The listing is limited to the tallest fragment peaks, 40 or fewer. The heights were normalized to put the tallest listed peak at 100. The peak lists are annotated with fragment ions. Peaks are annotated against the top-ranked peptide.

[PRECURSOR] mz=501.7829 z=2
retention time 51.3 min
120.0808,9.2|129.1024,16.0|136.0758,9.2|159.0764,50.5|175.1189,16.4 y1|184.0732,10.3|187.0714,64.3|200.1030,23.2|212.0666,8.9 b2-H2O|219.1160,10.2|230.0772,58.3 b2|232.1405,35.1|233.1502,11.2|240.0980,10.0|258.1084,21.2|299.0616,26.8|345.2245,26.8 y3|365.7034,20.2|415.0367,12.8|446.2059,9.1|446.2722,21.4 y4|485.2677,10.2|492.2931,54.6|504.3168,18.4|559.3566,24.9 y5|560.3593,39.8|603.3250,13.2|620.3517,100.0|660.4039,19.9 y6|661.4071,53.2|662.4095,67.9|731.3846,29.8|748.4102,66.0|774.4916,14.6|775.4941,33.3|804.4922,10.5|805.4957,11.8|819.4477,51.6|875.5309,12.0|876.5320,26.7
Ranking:
1. DNLTLTVAR (99%)
Calculated monoisotopic mass: 1001.5506 Da | Explained intensity: 16% | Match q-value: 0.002 | Protein match: PDZ and LIM domain protein 1 (PDLIM1, O00151) | Protein positions: 75-83

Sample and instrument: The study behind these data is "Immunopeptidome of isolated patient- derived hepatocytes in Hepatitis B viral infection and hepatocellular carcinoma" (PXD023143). The biological material was derived from Homo sapiens. No protease step here; the peptides were measured undigested. Mass spectrometer Orbitrap Fusion Lumos, fragmentation HCD.